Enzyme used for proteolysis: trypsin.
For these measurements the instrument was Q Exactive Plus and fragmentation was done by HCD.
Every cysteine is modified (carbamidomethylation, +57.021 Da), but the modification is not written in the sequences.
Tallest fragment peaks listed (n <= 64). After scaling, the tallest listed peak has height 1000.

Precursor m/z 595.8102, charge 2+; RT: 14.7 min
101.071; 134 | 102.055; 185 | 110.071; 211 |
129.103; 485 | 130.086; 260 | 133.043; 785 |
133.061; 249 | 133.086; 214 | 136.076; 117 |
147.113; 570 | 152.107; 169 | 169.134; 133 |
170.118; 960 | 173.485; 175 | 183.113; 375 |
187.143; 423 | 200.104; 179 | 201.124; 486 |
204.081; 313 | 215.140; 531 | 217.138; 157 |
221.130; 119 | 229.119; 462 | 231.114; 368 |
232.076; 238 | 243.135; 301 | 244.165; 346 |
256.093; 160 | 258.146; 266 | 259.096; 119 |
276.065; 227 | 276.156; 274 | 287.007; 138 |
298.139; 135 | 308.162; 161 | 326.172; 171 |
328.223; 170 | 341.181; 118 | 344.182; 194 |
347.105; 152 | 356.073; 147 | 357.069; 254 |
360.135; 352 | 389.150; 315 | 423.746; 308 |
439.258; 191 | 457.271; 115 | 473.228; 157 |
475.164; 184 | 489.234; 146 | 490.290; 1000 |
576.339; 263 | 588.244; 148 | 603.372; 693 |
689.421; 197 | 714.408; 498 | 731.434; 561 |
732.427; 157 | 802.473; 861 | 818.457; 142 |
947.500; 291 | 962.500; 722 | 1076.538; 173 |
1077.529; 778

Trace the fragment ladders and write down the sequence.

The precursor appears at m/z 595.8102 with charge 2+; its neutral mass is 1189.606 Da.

Start at 19.018 (water plus a proton) and follow the y series from the C-terminus:
y1 147.113: +128.095 = K
y2 276.156: +129.043 = E
y 490.290: +214.134 = perhaps L/I + T (order unknown)
y 603.372: +113.082 = L/I
y 731.434: +128.062 = Q
y 802.473: +71.039 = A
y 962.500: +160.027 = C(+57.02)
y 1077.529: +115.029 = D
Last y ion to MH+: 113.08 = L/I

b ladder, starting at 1.007 for a proton, read from the N-terminus:
b2 229.119: +228.112 = perhaps D + L/I, or E + V, or M + P (order unknown)
b3 389.150: +160.031 = C(+57.02)
b5 588.244: +199.094 = perhaps A + Q (order unknown)

What the steps support is LDCAQL<214.134>EK; they leave the rest open. Each L may be isoleucine.

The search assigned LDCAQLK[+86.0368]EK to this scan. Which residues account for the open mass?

214.134 Da is K[+86.0368], whose residues add up to 214.132.
The peptide's calculated mass is 1189.601 Da.

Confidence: 0.90
Fragment ions: y3 (490.290), y6 (802.473), immonium C(cam) (133.043), y8 (1077.529), y7 (962.500), y4 (603.372), y1 (147.113), y5 (731.434), y5-NH3 (714.408), a2 (201.124), y1-H2O (129.103), b2 (229.119), internal CAQ (360.135), b3 (389.150), y2 (276.156), y2-H2O (258.146), y1-NH3 (130.086), internal LK[+86.0368]E-H2O (439.258), immonium E (102.055), internal DCAQ (475.164), internal DCA (347.105), b5 (588.244), immonium Q (101.071), internal LK[+86.0368]E (457.271)